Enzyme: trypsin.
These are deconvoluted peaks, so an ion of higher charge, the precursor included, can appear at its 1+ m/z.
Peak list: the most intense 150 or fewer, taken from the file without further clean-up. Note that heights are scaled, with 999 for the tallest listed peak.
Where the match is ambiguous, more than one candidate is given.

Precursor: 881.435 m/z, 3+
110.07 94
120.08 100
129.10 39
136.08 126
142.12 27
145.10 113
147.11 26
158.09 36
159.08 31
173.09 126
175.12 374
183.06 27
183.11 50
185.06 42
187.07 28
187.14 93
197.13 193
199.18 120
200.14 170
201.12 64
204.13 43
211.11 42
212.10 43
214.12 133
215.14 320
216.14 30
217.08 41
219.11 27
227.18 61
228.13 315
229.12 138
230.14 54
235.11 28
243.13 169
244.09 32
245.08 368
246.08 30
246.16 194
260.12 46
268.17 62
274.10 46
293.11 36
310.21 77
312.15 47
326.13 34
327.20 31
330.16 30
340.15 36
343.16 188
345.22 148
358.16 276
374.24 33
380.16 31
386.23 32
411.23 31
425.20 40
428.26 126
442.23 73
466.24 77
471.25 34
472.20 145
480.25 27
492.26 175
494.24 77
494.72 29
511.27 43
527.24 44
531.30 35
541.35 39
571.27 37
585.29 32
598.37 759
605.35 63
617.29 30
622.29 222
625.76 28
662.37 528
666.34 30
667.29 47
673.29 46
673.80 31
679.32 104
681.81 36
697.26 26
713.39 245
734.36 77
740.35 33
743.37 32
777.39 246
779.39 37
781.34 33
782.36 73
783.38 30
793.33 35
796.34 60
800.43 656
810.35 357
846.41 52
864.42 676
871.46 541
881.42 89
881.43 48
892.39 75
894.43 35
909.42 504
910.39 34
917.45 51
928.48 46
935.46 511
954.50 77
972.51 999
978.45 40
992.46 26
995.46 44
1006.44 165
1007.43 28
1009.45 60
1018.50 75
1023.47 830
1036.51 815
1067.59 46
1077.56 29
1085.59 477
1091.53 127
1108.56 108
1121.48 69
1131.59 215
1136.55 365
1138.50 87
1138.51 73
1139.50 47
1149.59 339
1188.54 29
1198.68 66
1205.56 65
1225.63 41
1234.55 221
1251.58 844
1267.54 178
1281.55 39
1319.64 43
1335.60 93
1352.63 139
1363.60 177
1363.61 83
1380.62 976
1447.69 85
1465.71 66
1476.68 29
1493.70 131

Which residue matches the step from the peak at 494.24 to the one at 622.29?
The step is 128.05; glutamine (Q) has residue mass 128.06 and matches it.

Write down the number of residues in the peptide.
The peptide is 24 residues long.

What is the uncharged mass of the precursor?
With 1.00728 as the proton mass, (m/z − 1.00728) × 3 = 2641.283 Da.

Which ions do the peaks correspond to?
175.12 → y1 +R
246.16 → y2 +A
345.22 → y3 +V
492.26 → y4 +M(ox)
662.37 → y6 +GI
777.39 → y7 +D
864.42 → y8 +S
935.46 → y9 +A
1036.51 → y10 +T
1149.59 → y11 +I
243.13 → b2 +IE
494.24 → b4 +NH
622.29 → b5 +Q
679.32 → b6 +G
810.35 → b7 +M
909.42 → b8 +V
1023.47 → b9 +N
1136.55 → b10 +L
1251.58 → b11 +D
1380.62 → b12 +E
1493.70 → b13 +I
158.09 → y1-NH3
428.26 → y4-CH4SO
541.35 → y5-CH4SO
598.37 → y6-CH4SO
713.39 → y7-CH4SO
800.43 → y8-CH4SO
846.41 → y8-H2O
871.46 → y9-CH4SO
917.45 → y9-H2O
972.51 → y10-CH4SO
1018.50 → y10-H2O
1085.59 → y11-CH4SO
1131.59 → y11-H2O
1198.68 → y12-CH4SO
340.15 → b3-NH3
793.33 → b7-NH3
892.39 → b8-NH3
1006.44 → b9-NH3
1234.55 → b11-NH3
617.29 → b11-H2O++
1363.60 → b12-NH3
681.81 → b12-H2O++
1476.68 → b13-NH3
215.14 → a2
466.24 → a4
782.36 → a7
1108.56 → a10
1352.63 → a12
1465.71 → a13
881.43 → precursor+++
145.10 → internal TA-CO
159.08 → internal AS
173.09 → internal TA
199.18 → internal II-CO
200.14 → internal NL-CO
201.12 → internal LD-CO
214.12 → internal VN
217.08 → internal DE-CO
227.18 → internal II
228.13 → internal NL
229.12 → internal LD
244.09 → internal EN
245.08 → internal DE
260.12 → internal TAS
274.10 → internal ASD
327.20 → internal VNL
343.16 → internal NLD
358.16 → internal LDE
442.23 → internal VNLD
471.25 → internal LDEI
472.20 → internal NLDE
110.07 → imm. H
216.14 → a2 M+1
246.08 → internal DE M+1

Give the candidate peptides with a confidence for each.
IENHQGMVNLDEIITASDGIM(ox)VAR, almost certain

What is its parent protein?
Pyruvate kinase (LOC118281561, A0A2H1V6Z8, Spodoptera frugiperda), residues 276 to 299.

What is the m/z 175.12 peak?
m/z 175.12, ion y1, the last residue (R), charge 1+.

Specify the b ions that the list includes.
b2, b4, b5, b6, b7, b8, b9, b10, b11, b12 and b13.